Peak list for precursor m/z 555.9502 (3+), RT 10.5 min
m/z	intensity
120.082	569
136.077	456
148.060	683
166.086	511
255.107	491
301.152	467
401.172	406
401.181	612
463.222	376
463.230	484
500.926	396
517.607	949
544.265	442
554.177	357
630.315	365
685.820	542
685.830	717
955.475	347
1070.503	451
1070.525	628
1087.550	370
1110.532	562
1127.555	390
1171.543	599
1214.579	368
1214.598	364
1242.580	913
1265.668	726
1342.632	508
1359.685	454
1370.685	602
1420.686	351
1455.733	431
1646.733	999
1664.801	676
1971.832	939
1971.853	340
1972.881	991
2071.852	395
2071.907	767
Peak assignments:
| m/z | ion |
|---|---|
| 166.086 | y1+ +F |
| 1265.668 | y11+ |
| 517.607 | y13+++ +RE |
| 401.181 | b3+ +DRE |
| 1087.550 | b9+ |
| 544.265 | b9++ |
| 630.315 | b11++ +TA |
| 255.107 | b2-NH3+ |
| 955.475 | b8-NH3+ |
| 1070.503 | b9-NH3+ |
| 1171.543 | b10-NH3+ |
| 1242.580 | b11-NH3+ |
| 1370.685 | b12-NH3+ |
| 685.820 | b12-NH3++ |
| 301.152 | internal TAQ |
| 120.082 | immonium F |
Ranked matches:
- DRETRSARDTAQIF (high)
PTMs: none | Monoisotopic mass: 1664.8230 Da | Bond coverage: 5 of 13 | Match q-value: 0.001 | Source protein: HLA class I histocompatibility antigen, alpha chain E (HLA-E, P13747)

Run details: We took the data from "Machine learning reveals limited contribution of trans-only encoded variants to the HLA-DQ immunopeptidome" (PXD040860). Source species: Homo sapiens. Digestion enzyme: none used. Instrument: TripleTOF 5600.